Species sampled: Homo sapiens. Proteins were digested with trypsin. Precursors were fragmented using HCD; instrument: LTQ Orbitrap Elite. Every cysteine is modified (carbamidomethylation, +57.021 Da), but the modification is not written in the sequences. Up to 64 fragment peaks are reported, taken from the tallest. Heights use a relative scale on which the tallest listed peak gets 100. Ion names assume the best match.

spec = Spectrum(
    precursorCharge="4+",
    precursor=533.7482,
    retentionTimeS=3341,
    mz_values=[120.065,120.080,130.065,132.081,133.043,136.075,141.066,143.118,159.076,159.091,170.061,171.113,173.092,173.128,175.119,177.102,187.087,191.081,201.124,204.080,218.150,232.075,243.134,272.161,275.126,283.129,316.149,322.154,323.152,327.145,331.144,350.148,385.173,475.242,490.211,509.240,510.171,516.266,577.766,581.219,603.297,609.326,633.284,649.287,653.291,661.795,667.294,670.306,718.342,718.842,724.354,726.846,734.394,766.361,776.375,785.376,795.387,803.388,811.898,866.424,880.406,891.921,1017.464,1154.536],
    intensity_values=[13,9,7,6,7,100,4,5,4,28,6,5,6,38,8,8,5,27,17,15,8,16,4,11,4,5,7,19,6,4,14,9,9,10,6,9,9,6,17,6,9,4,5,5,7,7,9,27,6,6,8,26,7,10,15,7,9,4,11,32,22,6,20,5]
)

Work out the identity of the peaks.
y1 at 175.12, y3 at 475.24, y4 at 603.30, y5 at 766.36, y6 at 880.41, y7 at 1017.46, y7++ at 509.24, y8 at 1154.54, y8++ at 577.77, y10++ at 670.31, y11++ at 726.85, y12++ at 776.38, y13++ at 811.90, y14++ at 891.92, b2 at 350.15, b4 at 581.22, b15+++ at 653.29, y9-NH3++ at 633.28, y10-NH3++ at 661.80, y11-NH3++ at 718.34, y13-NH3++ at 803.39, a2 at 322.15, int AV-CO at 143.12, int AV at 171.11, int CA-CO at 204.08, int CA at 232.08, int HH at 275.13, int CAV at 331.14, C(cam) immonium at 133.04, Y immonium at 136.08, W immonium at 159.09, y11-NH3++ isotope at 718.84

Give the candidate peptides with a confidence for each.
YWCAVLGQHHNYQNWR (0.99)

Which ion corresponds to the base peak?
That peak, m/z 136.075, is Y immonium: the immonium ion of tyrosine.